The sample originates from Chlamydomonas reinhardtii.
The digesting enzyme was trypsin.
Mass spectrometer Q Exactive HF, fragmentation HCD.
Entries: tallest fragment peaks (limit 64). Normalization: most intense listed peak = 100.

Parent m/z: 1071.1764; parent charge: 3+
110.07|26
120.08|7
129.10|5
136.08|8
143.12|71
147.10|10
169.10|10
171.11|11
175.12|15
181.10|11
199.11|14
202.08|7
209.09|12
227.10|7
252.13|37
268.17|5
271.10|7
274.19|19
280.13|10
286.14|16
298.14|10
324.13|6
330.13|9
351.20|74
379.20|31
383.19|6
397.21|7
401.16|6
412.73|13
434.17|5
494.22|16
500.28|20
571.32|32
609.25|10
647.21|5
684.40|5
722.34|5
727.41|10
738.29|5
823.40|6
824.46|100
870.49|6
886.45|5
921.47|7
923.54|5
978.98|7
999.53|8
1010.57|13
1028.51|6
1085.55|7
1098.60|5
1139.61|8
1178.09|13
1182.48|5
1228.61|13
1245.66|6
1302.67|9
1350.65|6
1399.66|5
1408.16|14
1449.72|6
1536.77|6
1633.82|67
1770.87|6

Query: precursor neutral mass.
3210.507 Da, the result of (m/z minus 1.00728) times 3.

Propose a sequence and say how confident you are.
EPAVDDETGEIVDAHPSFYESVPGGLPEVR (0.99)

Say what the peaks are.
  110.07 imm. H
  120.08 imm. F
  136.08 imm. Y
  143.12 internal-AV-CO
  169.10 internal-PA
  171.11 internal-AV
  175.12 y1
  199.11 a2
  209.09 b2-H2O
  227.10 b2
  268.17 internal-PAV
  274.19 y2
  280.13 b3-H2O
  286.14 internal-AVD
  298.14 b3
  324.13 internal-DAH
  330.13 internal-VDD
  379.20 b4-H2O
  383.19 internal-PAVD
  397.21 b4
  401.16 internal-AVDD
  412.73 y8++
  494.22 b5-H2O
  500.28 y4
  609.25 b6-H2O
  727.41 y7
  738.29 b7-H2O
  824.46 y8
  921.47 y17++
  923.54 y9
  978.98 y18++
  1010.57 y10
  1028.51 y19++
  1139.61 y11
  1178.09 y22++
  1228.61 y23++
  1302.67 y12
  1350.65 y25++
  1399.66 y26-NH3++
  1408.16 y26++
  1449.72 y13
  1536.77 y14
  1633.82 y15
  1770.87 y16

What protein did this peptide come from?
AAA+ ATPase domain-containing protein (CHLRE_11g476050v5, A0A2K3D8D3), residues 1235 to 1264.